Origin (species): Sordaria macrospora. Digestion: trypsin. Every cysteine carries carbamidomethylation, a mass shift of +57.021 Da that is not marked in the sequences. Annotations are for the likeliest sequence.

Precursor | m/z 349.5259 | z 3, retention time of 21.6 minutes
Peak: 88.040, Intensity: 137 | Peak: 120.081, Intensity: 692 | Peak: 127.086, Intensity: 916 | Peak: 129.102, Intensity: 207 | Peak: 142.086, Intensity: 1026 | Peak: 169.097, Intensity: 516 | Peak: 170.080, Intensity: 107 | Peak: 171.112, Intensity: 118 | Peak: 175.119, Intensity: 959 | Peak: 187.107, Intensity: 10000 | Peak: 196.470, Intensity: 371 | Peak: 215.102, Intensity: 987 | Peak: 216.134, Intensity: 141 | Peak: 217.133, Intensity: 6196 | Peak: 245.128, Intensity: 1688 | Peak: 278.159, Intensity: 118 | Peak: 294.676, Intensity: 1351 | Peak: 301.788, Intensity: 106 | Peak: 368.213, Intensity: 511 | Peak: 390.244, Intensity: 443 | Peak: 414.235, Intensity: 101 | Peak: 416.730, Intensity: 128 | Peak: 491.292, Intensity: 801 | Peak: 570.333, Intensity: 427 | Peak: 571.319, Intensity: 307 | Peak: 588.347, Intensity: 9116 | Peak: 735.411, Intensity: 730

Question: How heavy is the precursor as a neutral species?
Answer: It comes to 1045.556 Da, via (m/z − 1.00728) × 3.

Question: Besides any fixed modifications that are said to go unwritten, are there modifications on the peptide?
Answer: No reportable modification.

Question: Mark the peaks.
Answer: y1 +R at 175.119 | y3 +SK at 390.244 | y4 +T at 491.292 | y5 +P at 588.347 | y5²⁺ at 294.676 | y6 +F at 735.411 | y6²⁺ at 368.213 | y7³⁺ +P at 278.159 | b2 +DV at 215.102 | y5-H2O at 570.333 | y5-NH3 at 571.319 | a1 at 88.040 | a2 at 187.107 | int(SK) at 216.134 | int(PF-CO) at 217.133 | int(PF) at 245.128 | int(PTSK) at 414.235 | immonium F at 120.081

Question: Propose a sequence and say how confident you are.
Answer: DVPFPTSKR [confident]